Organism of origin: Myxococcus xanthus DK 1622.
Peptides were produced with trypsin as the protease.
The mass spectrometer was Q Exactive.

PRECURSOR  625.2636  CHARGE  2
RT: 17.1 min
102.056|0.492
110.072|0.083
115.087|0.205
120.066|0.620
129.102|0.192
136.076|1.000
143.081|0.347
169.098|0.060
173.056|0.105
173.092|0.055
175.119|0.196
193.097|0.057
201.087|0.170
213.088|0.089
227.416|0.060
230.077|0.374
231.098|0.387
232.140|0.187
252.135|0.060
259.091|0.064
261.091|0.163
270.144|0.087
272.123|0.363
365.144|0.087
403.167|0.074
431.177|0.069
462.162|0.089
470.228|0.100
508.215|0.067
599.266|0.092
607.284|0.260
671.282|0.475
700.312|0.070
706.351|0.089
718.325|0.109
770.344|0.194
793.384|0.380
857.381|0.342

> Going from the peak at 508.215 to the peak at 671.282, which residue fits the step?
Measured gap 163.067 versus residue mass 163.063: a match to tyrosine (Y).

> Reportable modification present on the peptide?
Yes. Modification entry: oxidation on M8.

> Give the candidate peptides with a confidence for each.
DGGYSVYM(+15.99)EGR - high, 99%

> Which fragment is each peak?
102.056 imm(E) | 136.076 imm(Y) | 173.056 b2+ | 175.119 y1+ | 230.077 b3+ | 232.140 y2+ | 365.144 int(GGYS) | 462.162 b5-H2O+ | 508.215 y4+ | 607.284 y5-CH4SO+ | 671.282 y5+ | 706.351 y6-CH4SO+ | 770.344 y6+ | 793.384 y7-CH4SO+ | 857.381 y7+